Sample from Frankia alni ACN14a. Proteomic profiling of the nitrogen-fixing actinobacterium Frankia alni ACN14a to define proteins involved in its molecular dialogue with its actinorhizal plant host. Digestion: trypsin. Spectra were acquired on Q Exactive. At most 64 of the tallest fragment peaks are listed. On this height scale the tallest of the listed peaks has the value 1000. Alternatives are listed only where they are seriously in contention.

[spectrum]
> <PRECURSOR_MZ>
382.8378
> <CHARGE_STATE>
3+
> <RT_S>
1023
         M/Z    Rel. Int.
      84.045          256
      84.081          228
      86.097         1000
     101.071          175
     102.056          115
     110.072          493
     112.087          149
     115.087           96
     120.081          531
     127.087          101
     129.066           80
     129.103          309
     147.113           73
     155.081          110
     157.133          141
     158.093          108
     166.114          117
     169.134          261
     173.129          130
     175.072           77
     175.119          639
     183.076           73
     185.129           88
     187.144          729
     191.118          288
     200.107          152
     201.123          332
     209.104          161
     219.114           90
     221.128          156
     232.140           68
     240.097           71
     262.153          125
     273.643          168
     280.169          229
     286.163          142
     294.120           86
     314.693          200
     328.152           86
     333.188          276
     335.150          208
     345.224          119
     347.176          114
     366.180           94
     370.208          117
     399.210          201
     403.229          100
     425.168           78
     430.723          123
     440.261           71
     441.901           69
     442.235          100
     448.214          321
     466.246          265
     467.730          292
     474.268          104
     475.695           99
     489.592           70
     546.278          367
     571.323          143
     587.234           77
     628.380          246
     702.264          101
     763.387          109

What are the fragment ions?
immonium H at 110.072 | immonium R-NH3 at 112.087 | immonium F at 120.081 | y1-NH3+ at 158.093 | a2+ at 169.134 | y1+ at 175.119 | b3-H2O+ at 280.169 | y4++ at 294.120 | y2+ at 335.150 | y6++ at 425.168 | y7++ at 475.695 | y4+ at 587.234 | y5+ at 702.264

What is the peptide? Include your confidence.
PVTFDHDC[+57.0215]R
Conf.: 99%

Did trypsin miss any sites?
There are none.

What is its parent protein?
Succinate dehydrogenase iron-sulfur protein (sdhB, Q0RE26), residues 51 to 59.